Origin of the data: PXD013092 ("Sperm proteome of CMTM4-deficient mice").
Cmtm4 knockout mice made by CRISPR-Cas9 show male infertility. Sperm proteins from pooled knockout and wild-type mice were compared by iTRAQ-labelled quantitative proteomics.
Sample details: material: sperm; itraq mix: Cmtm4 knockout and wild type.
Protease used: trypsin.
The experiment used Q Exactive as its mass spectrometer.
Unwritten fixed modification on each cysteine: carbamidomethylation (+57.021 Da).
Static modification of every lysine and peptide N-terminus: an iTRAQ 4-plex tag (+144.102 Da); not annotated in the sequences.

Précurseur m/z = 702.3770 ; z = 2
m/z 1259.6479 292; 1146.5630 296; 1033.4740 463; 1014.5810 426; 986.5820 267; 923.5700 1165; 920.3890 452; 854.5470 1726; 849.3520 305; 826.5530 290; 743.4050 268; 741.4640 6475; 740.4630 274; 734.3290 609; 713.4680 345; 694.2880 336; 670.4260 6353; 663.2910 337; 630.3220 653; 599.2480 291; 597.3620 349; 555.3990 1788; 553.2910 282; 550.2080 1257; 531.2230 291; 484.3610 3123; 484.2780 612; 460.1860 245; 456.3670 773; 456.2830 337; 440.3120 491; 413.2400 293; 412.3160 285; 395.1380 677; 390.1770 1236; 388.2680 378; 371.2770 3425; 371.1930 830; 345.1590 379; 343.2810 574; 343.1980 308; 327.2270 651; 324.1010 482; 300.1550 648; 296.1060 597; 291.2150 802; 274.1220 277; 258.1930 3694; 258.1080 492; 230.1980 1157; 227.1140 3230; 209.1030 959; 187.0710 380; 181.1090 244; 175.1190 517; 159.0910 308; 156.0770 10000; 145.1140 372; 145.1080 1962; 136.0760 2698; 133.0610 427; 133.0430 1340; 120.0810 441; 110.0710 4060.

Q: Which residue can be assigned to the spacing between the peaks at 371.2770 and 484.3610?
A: Spacing 113.0840 -> leucine or isoleucine (L/I), residue mass 113.0841.

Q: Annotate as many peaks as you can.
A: 156.0770 -> y1 +H, 227.1140 -> y2 +A, 390.1770 -> y3 +Y, 550.2080 -> y4 +C, 663.2910 -> y5 +L, 734.3290 -> y6 +A, 849.3520 -> y7 +D, 920.3890 -> y8 +A, 1033.4740 -> y9 +L, 1146.5630 -> y10 +I, 258.1930 -> b1 +L, 371.2770 -> b2 +I, 484.3610 -> b3 +L, 555.3990 -> b4 +A, 670.4260 -> b5 +D, 741.4640 -> b6 +A, 854.5470 -> b7 +L, 1014.5810 -> b8 +C, 209.1030 -> y2-H2O, 230.1980 -> a1, 343.2810 -> a2, 456.3670 -> a3, 713.4680 -> a6, 826.5530 -> a7, 986.5820 -> a8, 187.0710 -> int(AD), 258.1080 -> int(ADA), 274.1220 -> int(LC), 296.1060 -> int(CY-CO), 300.1550 -> int(LAD), 324.1010 -> int(CY), 345.1590 -> int(ALC), 371.1930 -> int(LADA), 395.1380 -> int(CYA), 413.2400 -> int(ILAD), 460.1860 -> int(DALC), 110.0710 -> immonium H, 133.0430 -> immonium C(cam), 136.0760 -> immonium Y, 145.1080 -> cleaved tag

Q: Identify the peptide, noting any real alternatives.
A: LILADALCYAH
ID confidence: 99%
Other candidates: nothing close

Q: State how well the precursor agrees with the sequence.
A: Taking 702.3773 as the calculated m/z, the error equals -0.4 ppm.

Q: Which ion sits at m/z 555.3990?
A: At m/z 555.3990: b4, corresponding to the first 4 residues (LILA), charge 1+.

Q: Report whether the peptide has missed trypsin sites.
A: No missed cleavages.

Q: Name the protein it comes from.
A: Cytosol aminopeptidase (Lap3, Q9CPY7), residues 369 to 379.